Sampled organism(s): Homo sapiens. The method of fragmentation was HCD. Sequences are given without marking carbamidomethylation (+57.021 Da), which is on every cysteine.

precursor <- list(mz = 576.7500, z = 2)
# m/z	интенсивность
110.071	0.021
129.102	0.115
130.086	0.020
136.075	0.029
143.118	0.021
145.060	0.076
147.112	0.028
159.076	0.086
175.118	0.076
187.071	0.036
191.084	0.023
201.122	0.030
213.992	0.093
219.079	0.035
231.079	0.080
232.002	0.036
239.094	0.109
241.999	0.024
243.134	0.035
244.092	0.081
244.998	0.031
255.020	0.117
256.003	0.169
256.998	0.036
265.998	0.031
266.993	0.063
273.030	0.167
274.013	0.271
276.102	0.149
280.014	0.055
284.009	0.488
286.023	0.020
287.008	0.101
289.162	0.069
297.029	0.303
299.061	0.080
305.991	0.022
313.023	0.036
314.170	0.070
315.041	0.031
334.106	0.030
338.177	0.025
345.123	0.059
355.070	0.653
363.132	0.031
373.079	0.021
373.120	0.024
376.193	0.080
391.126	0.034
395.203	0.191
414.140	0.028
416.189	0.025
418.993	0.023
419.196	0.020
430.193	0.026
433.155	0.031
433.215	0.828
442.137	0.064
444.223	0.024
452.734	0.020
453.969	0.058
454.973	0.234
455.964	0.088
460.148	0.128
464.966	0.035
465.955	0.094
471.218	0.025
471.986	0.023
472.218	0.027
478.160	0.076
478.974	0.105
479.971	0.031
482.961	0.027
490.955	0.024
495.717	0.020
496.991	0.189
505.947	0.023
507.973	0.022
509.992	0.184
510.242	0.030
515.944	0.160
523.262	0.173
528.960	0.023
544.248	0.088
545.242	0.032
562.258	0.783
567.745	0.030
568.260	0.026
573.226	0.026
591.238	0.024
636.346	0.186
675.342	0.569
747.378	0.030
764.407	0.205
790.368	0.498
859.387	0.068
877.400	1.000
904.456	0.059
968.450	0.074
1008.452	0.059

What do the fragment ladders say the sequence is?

The 2+ precursor ion, m/z 576.7500, has neutral mass 1151.485 Da.

The y-ion series, read from the C-terminus, with a start of 19.018 (water plus a proton):
y1 175.118: +156.100 = R
y(n) 289.162: +114.044 = a gap consistent with N, or G + G
y(n) 376.193: +87.031 = S
y(n) 433.215: +57.022 = G
y(n) 562.258: +129.043 = E
y(n) 675.342: +113.084 = L/I
y(n) 790.368: +115.026 = D
y(n) 877.400: +87.032 = S
Step from the last y ion to MH+: 275.09 = tentatively M(+15.99) + Q, order unknown

For the b series, read from the N-terminus and start from a proton (1.007):
b2 145.060: +144.053 = tentatively G + S, order unknown
b3 276.102: +131.042 = M
b4 363.132: +87.030 = S
b5 478.160: +115.028 = D
b6 591.238: +113.078 = L/I

The steps fix [144.053 Da]MSDLEGS[114.044 Da]R, where a mass stands for residues that they leave open. L stands for leucine or isoleucine, which have the same mass.

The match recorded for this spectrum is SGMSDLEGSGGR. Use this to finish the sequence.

144.053 Da is SG, whose residues add up to 144.053.
114.044 Da is GG, whose residues add up to 114.043.
Calculated mass 1151.488 Da; observed 1151.485 Da.

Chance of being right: 0.99
Ion assignments: y9 877.40; y5 433.22; y6 562.26; y7 675.34; y8 790.37; b3 276.10; b5-H2O 460.15; y6-H2O 544.25; int EG-CO 159.08; y4 376.19; y1 175.12; b5 478.16; b2 145.06; y3 289.16; y9-H2O 859.39; b4-H2O 345.12; int EG 187.07; int MS 219.08; int LE 243.13; int GMSD 391.13; b4 363.13; p-H2O^2+ 567.75; int MSD 334.11; y5-NH3 416.19; y7^2+ 338.18; b6 591.24; int MS-CO 191.08; y10-H2O^2+ 495.72